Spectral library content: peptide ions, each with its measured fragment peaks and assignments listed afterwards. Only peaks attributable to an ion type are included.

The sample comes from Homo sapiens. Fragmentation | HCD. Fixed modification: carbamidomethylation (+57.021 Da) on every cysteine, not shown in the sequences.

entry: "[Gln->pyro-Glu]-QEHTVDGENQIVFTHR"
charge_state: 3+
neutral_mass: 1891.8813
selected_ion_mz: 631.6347
moz: [110.07, 120.08, 175.12, 187.07, 243.11, 295.15, 312.18, 330.18, 378.14, 413.23, 461.18, 479.19, 497.20, 550.26, 560.24, 560.29, 561.22, 578.26, 642.34, 659.36, 675.27, 693.28, 750.30, 772.45, 851.35, 861.33, 879.35, 883.47, 993.39, 1104.42, 1121.45]
ab: [7, 7, 24, 8, 6, 7, 9, 6, 15, 23, 9, 20, 5, 7, 12, 63, 9, 22, 6, 100, 6, 39, 21, 30, 6, 5, 23, 5, 13, 6, 21]
ann: ["H immonium", "F immonium", "y1", "internal GE", "internal NQ", "y2-NH3", "y2", "y5++", "b3", "y3", "b4-H2O", "b4", "b9++", "a5", "b5-H2O", "y4", "b10++", "b5", "y5-NH3", "y5", "b6-H2O", "b6", "b7", "y6", "a8", "b8-H2O", "b8", "y7-NH3", "b9", "b10-NH3", "b10"]
Estimated probability: 0.99

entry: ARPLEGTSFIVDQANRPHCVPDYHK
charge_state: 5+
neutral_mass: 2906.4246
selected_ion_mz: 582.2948
moz: [207.11, 211.12, 211.14, 213.09, 228.15, 233.17, 235.11, 261.16, 266.16, 284.17, 301.13, 410.29, 438.29, 447.24, 539.34, 567.33, 612.63, 624.35, 659.32, 707.38, 725.40, 747.36, 784.43, 794.42, 811.40, 812.42, 868.91, 918.43, 941.48, 959.50]
ab: [79, 78, 23, 25, 42, 48, 33, 28, 32, 50, 47, 39, 65, 55, 38, 75, 27, 90, 100, 33, 35, 26, 25, 52, 27, 45, 72, 61, 30, 28]
ann: ["internal SF-CO", "b2-NH3", "internal PL", "internal PD", "b2", "internal FI-CO", "internal SF", "internal FI", "y2-H2O", "y2", "internal YH", "a4", "b4", "y3", "a5", "b5", "y15+++", "b6", "y5", "b7-H2O", "b7", "y12++", "a8", "b8-H2O", "y13++", "b8", "y14++", "y15++", "b9-H2O", "b9"]
Estimated probability: 0.99

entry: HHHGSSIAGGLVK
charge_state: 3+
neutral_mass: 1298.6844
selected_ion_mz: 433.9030
moz: [110.07, 129.10, 130.09, 147.11, 186.09, 206.60, 228.13, 235.11, 246.18, 269.62, 275.13, 278.62, 299.17, 313.13, 322.14, 369.68, 378.68, 394.17, 442.71, 471.22, 473.31, 544.35, 625.26, 643.27, 744.46, 941.43]
ab: [100, 30, 29, 29, 6, 17, 10, 16, 19, 8, 34, 17, 17, 28, 16, 8, 5, 16, 5, 14, 23, 41, 14, 8, 5, 7]
ann: ["H immonium", "y1-H2O", "y1-NH3", "y1", "internal AGG", "b3++", "internal GGL", "b4++", "y2", "b5-H2O++", "b2", "b5++", "internal IAGG", "b6-H2O++", "b6++", "b7-H2O++", "b7++", "b3-H2O", "b9++", "b10++", "y5", "y6", "b6-H2O", "b6", "y8", "b10"]
Estimated probability: 0.99

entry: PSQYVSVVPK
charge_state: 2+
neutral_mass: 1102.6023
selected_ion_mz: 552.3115
moz: [129.10, 147.11, 157.10, 185.09, 216.10, 226.16, 244.17, 295.14, 313.15, 343.24, 442.31, 448.22, 449.24, 451.26, 460.27, 476.22, 529.34, 543.31, 543.80, 558.26, 575.29, 628.41, 644.31, 662.32, 743.38, 761.39, 791.47, 842.45, 860.46, 902.51, 919.53, 1006.56]
ab: [7, 6, 15, 23, 4, 14, 100, 21, 18, 13, 3, 6, 3, 8, 3, 15, 19, 7, 13, 2, 15, 18, 8, 5, 11, 7, 30, 6, 13, 5, 23, 29]
ann: ["y1-H2O", "y1", "a2", "b2", "internal SQ", "y2-H2O", "y2", "b3-H2O", "b3", "y3", "y4", "a4", "internal YVSV", "y8-H2O++", "y8++", "b4", "y5", "p-H2O++", "p-NH3++", "b5-NH3", "b5", "y6", "b6-H2O", "b6", "b7-H2O", "b7", "y7", "b8-H2O", "b8", "y8-NH3", "y8", "y9"]
Estimated probability: 0.99